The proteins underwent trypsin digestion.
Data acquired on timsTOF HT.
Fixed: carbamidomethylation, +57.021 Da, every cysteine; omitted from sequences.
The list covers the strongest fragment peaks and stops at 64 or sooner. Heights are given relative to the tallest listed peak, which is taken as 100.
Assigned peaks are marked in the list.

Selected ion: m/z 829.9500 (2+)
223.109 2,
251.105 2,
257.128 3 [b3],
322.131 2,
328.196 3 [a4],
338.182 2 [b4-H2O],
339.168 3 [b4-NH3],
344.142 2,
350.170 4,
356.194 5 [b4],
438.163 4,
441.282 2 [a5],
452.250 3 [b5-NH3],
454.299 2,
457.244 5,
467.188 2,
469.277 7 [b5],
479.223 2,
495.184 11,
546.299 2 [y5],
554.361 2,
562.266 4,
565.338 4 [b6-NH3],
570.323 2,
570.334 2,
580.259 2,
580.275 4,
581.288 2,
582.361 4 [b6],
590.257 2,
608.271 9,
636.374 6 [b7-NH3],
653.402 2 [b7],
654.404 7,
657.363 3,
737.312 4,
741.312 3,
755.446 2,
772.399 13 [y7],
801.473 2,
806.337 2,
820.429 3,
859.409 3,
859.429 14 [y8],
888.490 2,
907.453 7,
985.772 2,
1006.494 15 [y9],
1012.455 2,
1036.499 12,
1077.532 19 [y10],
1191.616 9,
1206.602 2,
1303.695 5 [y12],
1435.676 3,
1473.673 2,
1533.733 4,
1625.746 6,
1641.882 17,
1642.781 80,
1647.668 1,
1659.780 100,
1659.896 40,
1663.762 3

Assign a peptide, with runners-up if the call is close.
#1 QAGVLIAFSPEQTAAR 99%
Apparently also in the isolation window: QPNDGIESYSLFYK, charge 2, m/z 830.90; its peaks: 457.244 [y3] | 657.363 [y5] | 820.429 [y6] | 907.453 [y7] | 1036.499 [y8] | 1206.602 [y10] | 1435.676 [y12]